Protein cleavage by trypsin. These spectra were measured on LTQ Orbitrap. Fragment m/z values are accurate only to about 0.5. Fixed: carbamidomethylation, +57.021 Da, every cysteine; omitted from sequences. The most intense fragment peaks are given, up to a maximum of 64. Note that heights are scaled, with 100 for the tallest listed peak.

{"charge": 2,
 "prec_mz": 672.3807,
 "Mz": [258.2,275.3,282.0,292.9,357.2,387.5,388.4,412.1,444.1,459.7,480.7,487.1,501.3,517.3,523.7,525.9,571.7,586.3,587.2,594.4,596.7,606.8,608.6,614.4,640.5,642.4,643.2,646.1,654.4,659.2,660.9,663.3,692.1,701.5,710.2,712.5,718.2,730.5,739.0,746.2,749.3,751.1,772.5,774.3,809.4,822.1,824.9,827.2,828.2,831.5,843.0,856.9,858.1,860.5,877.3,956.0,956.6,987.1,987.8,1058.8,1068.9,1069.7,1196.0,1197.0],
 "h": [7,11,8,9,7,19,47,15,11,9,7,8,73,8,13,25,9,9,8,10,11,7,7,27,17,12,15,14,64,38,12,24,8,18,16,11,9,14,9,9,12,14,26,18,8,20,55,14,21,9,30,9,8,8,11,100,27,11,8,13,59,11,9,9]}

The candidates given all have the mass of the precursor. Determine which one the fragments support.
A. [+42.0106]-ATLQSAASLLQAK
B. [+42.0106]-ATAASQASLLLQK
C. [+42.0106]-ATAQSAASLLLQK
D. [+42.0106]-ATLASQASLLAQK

Answer: B
Totals of matched b and y ions: 5 for A, 15 for B, 12 for C and 8 for D.

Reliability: high
Marked peaks: 275.3: y(2), 388.4: y(3), 501.3: y(4), 614.4: y(5), 701.5: y(6), 772.5: y(7), 987.8: y(9), 1058.8: y(10), 357.2: b(4), 444.1: b(5), 643.2: b(7), 730.5: b(8), 956.6: b(10), 606.8: y(12)-H2O 2+, 663.3: precursor-H2O 2+